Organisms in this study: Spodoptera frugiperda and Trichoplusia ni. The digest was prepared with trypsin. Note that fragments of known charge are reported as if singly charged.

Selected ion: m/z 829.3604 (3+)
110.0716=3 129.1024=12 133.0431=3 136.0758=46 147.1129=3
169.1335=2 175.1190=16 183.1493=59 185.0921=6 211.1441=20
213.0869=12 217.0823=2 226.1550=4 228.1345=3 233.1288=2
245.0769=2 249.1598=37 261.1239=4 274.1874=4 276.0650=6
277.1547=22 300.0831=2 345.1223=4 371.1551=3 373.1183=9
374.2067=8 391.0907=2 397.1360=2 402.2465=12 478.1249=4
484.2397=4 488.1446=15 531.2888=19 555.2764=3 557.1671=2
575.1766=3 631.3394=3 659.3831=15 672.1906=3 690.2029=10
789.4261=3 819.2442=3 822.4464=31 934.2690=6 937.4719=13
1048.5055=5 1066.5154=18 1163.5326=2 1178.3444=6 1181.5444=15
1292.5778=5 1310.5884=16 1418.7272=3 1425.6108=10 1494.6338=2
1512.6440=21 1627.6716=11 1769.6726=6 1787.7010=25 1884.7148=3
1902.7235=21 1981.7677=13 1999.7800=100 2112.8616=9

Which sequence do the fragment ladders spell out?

Given a precursor m/z of 829.3604 and a charge of 3+, the neutral mass equals 2485.059 Da.

Stepping through the y ions from the C-terminus, beginning from water plus a proton (19.018):
y1 175.1190: +156.1012 = R
y2 274.1874: +99.0684 = V
y3 402.2465: +128.0591 = Q
y4 531.2888: +129.0423 = E
y5 659.3831: +128.0943 = K
y6 822.4464: +163.0633 = Y
y7 937.4719: +115.0255 = D
y8 1066.5154: +129.0435 = E
y9 1181.5444: +115.0290 = D
y10 1310.5884: +129.0440 = E
y11 1425.6108: +115.0224 = D
y12 1512.6440: +87.0332 = S
y13 1627.6716: +115.0276 = D
y14 1787.7010: +160.0294 = C(+57.02)
y15 1902.7235: +115.0225 = D
y16 1999.7800: +97.0565 = P
y17 2112.8616: +113.0816 = L/I
From the final y ion to the whole peptide (MH+): 373.21 = a gap of unknown composition

b series (read from the N-terminus; start 1.007, a proton):
b2 277.1547: +276.1474 = possibly L/I + Y
b3 374.2067: +97.0520 = P

Putting the steps together: (276.1474 Da)PLPDC[Carbamidomethyl]DSDEDEDYKEQVR. This is not a full sequence. L = Leu or Ile.

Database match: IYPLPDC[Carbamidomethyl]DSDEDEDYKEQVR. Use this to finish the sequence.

IY accounts for the 276.1474 gap (calc. 276.147).
Peptide mass: 2485.059 Da (calculated).

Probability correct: 99%
Ion assignments:
| m/z | ion |
|---|---|
| 1999.78 | y16 |
| 183.15 | int(PL-CO) |
| 136.08 | Y immonium |
| 249.16 | a2 |
| 822.45 | y6 |
| 1787.70 | y14 |
| 277.15 | b2 |
| 1512.64 | y12 |
| 1902.72 | y15 |
| 211.14 | int(PL) |
| 531.29 | y4 |
| 1066.52 | y8 |
| 1310.59 | y10 |
| 175.12 | y1 |
| 488.14 | int(PDC[Carbamidomethyl]D) |
| 659.38 | y5 |
| 1181.54 | y9 |
| 1981.77 | y16-H2O |
| 937.47 | y7 |
| 213.09 | int(PD) |
| 402.25 | y3 |
| 1627.67 | y13 |
| 690.20 | int(PDC[Carbamidomethyl]DSD) |
| 1425.61 | y11 |
| 2112.86 | y17 |
| 373.12 | int(PDC[Carbamidomethyl]) |
| 374.21 | b3 |
| 185.09 | int(PD-CO) |
| 276.07 | int(DC[Carbamidomethyl]) |
| 1292.58 | y10-H2O |
| 1048.51 | y8-H2O |
| 261.12 | int(YP) |
| 274.19 | y2 |
| 478.12 | int(DC[Carbamidomethyl]DS) |
| 1884.71 | y15-H2O |
| 133.04 | C(cam) immonium |
| 575.18 | int(PDC[Carbamidomethyl]DS) |
| 228.13 | int(QV) |
| 233.13 | int(YP-CO) |
| 217.08 | int(DE-CO) |
| 245.08 | int(DE) |
| 1163.53 | y9-H2O |
| 1494.63 | y12-H2O |
| 391.09 | int(DC[Carbamidomethyl]D) |